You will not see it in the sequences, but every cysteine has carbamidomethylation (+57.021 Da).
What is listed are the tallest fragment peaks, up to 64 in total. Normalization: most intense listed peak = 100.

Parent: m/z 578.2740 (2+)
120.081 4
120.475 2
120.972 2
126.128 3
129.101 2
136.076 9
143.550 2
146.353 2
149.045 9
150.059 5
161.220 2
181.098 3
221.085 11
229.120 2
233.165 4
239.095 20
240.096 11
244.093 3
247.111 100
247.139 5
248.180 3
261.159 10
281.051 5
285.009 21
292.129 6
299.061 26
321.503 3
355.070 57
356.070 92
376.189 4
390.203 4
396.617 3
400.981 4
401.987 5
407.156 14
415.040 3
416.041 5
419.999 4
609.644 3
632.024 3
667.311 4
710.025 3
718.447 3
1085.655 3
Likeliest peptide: YQDIFLEPM
Certainty: 0.99
Calculated mass: 1154.5318 Da; Precursor mass error: +1.4 ppm; Intensity explained: 31%; Bonds covered: 5 of 8; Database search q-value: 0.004; Observed mass: 1154.533 Da; Order not fixed by the main ion series: Y1-Q2, I4-F5, L6-E7
Peak annotations: {"120.081": "imm(F)", "136.076": "imm(Y)", "150.059": "y1", "247.111": "y2", "292.129": "b2", "376.189": "internal-DIF", "390.203": "internal-FLE", "407.156": "b3", "667.311": "b5"}

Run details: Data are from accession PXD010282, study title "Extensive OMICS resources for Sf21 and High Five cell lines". The study's record names Spodoptera frugiperda and Trichoplusia ni. Recorded for this sample: strain: High Five; material: cells; extract: tryptic peptides, high pH reversed-phase prefractionated; method: MaxQuant Andromeda peak list, HCD FTMS. Protease: trypsin. Charge deconvolution was applied to those fragments whose charge was readable.